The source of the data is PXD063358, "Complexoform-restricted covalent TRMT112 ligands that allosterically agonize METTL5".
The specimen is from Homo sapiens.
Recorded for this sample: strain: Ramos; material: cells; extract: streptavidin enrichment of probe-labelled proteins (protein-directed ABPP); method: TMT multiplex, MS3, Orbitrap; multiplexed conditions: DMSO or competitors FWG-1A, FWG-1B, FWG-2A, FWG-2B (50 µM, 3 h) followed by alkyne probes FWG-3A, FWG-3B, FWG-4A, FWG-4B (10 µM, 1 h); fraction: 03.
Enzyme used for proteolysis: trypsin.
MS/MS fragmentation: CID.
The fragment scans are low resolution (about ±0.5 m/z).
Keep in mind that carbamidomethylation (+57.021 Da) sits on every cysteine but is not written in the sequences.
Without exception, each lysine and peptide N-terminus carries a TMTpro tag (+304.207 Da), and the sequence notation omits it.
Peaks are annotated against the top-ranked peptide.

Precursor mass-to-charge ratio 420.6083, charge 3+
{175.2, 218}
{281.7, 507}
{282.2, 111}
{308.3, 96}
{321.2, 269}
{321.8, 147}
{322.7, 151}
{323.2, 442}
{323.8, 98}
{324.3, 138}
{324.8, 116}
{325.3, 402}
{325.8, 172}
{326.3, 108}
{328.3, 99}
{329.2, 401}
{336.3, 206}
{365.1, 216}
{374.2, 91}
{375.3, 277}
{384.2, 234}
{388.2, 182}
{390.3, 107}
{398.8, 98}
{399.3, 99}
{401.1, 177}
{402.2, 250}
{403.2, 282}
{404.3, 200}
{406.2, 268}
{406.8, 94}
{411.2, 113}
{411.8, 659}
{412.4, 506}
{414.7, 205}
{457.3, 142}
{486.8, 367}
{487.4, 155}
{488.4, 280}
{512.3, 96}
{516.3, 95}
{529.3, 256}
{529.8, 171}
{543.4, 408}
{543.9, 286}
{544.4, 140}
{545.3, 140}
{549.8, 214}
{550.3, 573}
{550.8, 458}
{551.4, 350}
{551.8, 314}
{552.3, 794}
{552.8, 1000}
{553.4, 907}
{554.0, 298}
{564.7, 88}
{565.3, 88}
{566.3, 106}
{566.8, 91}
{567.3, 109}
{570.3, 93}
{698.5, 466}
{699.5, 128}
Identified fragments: 175.2 = y1 +R, 375.3 = y3 +SI, 488.4 = y4 +L, 698.5 = y6 +PL, 406.2 = b1 +T, 281.7 = b2^2 +R, 486.8 = b6^2, 543.4 = b7^2 +I, 699.5 = y6 M+1
Peptide candidates:
* TRPLLSIR (confident)
Mods: only the fixed ones | Elemental formula: C50[13C]7H103N15[15N]2O14 | Calculated mass: 1258.8046 Da | Backbone bonds with an ion: 6 of 7 | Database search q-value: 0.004 | Precursor neutral mass: 1258.803 Da | Order not fixed by the main ion series: P3-L4